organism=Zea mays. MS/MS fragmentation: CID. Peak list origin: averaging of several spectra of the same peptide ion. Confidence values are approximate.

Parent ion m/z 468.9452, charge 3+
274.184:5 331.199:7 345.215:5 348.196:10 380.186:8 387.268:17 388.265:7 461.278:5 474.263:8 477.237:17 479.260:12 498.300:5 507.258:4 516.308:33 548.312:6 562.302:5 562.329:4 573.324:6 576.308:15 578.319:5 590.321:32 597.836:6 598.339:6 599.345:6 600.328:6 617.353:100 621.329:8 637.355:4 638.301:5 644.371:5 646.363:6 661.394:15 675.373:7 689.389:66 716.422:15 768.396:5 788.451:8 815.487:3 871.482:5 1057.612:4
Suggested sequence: IPHLEVVTELVR
Conf.: 99%
Elemental formula: C64H109N17O18 | Calculated monoisotopic mass: 1403.8136 Da | Explained intensity: 86% | Residues whose order the peaks leave open: V11-R12
Peak labels: y5 617.353, b6 689.389, y4 516.308, b5 590.321, int(PHLE) 477.237, y3 387.268, int(PHLEV) 576.308, a6 661.394, y6 716.422, int(HLEV) 479.260, b3 348.196, b7 788.451, int(HLE) 380.186, y3 13C 388.265, int(PHLEVV) 675.373, y11²⁺ 646.363, y5-H2O 599.345, y10²⁺ 13C 598.339, y10²⁺ 597.836, y5-NH3 600.328, b4 461.278, y2 274.184, y4-H2O 498.300, b8-H2O 871.482, a5 562.329, y9 1057.612, y11-H2O²⁺ 637.355, y7 815.487